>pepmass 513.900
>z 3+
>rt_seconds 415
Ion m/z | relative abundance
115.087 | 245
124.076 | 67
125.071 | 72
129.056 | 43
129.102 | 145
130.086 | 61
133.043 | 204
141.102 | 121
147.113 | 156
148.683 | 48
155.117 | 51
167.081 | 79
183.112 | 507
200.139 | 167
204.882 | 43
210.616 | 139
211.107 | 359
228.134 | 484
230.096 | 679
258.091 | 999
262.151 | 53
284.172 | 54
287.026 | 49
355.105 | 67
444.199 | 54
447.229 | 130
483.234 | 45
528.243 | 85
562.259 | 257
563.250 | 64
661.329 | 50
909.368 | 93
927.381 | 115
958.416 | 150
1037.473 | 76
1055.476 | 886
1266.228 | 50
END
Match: INPC[Carbamidomethyl]PPC[Carbamidomethyl]KEC[Carbamidomethyl]HK
Confidence: 99%
Other possibilities: none
Modified residues: carbamidomethylation on C4, carbamidomethylation on C7 and carbamidomethylation on C10
Chemical formula: C63H102N20O19S3
Share of listed intensity explained: 42%
Measured neutral mass: 1538.678 Da
Order taken from the database: I1-N2, P3-C4, P6-E9
Peak identities: y1 (147.113); y2 (284.172); y3 (444.199); y7 (958.416); y8 (1055.476); y8²⁺ (528.243); b2 (228.134); y1-H2O (129.102); y1-NH3 (130.086); y8-H2O (1037.473); b2-NH3 (211.107); a2 (200.139); internal-PPC[Carbamidomethyl]K (483.234); C(cam) immonium (133.043)

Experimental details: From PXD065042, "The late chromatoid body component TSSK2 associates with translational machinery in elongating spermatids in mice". Sampled organism(s): Mus musculus. The study asks what the late chromatoid body does in elongating mouse spermatids, by identifying proteins that interact with its marker kinase TSSK2. TSSK2 complexes were immunoprecipitated from adult mouse testis lysate in two replicates and compared with a control mouse IgG immunoprecipitation by LC-MS/MS. Sample details: strain: C57BL/6; material: testis lysate; treatment: control mouse IgG immunoprecipitation; extract: co-immunoprecipitation on Protein G beads. The digestion used trypsin. For these measurements the instrument was Q Exactive HF and fragmentation was done by HCD.